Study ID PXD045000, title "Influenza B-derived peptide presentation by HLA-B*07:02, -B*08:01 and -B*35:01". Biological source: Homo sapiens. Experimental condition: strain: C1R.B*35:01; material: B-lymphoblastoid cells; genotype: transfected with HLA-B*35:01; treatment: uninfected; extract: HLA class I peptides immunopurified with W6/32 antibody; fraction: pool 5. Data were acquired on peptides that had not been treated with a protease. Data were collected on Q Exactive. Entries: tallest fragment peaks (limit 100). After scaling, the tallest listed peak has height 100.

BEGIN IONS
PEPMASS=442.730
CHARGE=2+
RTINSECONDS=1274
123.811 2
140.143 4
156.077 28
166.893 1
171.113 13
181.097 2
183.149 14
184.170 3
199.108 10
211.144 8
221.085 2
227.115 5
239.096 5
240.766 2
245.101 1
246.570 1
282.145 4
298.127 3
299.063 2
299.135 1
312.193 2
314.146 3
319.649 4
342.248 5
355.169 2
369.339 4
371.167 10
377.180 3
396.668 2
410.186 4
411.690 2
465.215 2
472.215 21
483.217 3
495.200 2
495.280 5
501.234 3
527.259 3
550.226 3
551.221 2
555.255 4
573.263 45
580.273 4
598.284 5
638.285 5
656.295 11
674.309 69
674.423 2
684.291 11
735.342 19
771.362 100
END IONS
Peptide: LPTTTGSAH
ID confidence: 99%
Modified residues: none
Theoretical neutral mass: 883.4399 Da
Share of listed intensity explained: 74%
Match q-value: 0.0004
Organism: Homo sapiens
Measured neutral mass: 883.445 Da
Residues whose order the peaks leave open: none
Peak assignments: 156.08: y1, 171.11: int. PT-CO, 181.10: int. PT-H2O, 183.15: a2, 199.11: int. PT, 211.14: b2, 227.12: y2, 312.19: b3, 314.15: y3, 371.17: y4, 377.18: y8-H2O²⁺, 472.22: y5, 555.26: y6-H2O, 573.26: y6, 656.30: y7-H2O, 674.31: y7, 771.36: y8